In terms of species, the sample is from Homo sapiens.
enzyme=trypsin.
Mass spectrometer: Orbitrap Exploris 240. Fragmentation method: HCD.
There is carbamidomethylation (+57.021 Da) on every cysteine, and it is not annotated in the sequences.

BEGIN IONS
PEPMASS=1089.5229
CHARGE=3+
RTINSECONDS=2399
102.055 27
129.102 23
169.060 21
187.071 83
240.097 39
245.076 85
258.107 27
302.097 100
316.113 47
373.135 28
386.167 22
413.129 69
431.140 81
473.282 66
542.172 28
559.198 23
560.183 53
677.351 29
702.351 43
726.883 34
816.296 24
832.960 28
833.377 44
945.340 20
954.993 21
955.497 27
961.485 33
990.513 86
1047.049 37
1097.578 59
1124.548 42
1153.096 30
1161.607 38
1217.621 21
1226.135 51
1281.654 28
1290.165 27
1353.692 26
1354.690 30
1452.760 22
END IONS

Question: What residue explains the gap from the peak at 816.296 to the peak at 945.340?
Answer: The gap amounts to 129.044; the matching residue is glutamate (E) at residue mass 129.043.

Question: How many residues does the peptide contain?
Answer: Number of residues: 29.

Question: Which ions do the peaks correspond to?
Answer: y4 473.282; y7 +GGD 702.351; y9 +KM 961.485; y10 +Y 1124.548; y12 +TK 1353.692; y12^2+ 677.351; y13 +V 1452.760; y13^2+ 726.883; y15^2+ +LV 832.960; y17^2+ +ED 954.993; y18^2+ +A 990.513; y19^2+ +I 1047.049; y20^2+ +T 1097.578; y21^2+ +Q 1161.607; y22^2+ +E 1226.135; y23^2+ +Q 1290.165; b2 +(+42.01)-SG 187.071; b3 +E 316.113; b4 +D 431.140; b5 +E 560.183; b7 +QQ 816.296; b8 +E 945.340; y21-NH3^2+ 1153.096; y22-NH3^2+ 1217.621; y23-NH3^2+ 1281.654; b2-H2O 169.060; b4-H2O 413.129; b5-H2O 542.172; a1 102.055; internal-EQ-H2O 240.097; internal-ED 245.076; internal-EQ 258.107; internal-GED 302.097; internal-DEQ 373.135; internal-EQQ 386.167; y17^2+ isotope 955.497; y12 isotope 1354.690

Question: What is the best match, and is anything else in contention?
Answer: (+42.01)-SGEDEQQEQTIAEDLVVTKYKMGGDIANR
P(correct): 99%
Lower-ranked matches: none

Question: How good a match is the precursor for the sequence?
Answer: Calculated m/z 1089.5209 implies an error of +1.8 ppm.

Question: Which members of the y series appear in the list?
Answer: y4, y7, y9, y10, y12, y13, y15, y17, y18, y19, y20, y21, y22 and y23.

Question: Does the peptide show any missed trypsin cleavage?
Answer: 2 missed: after K19 and K21.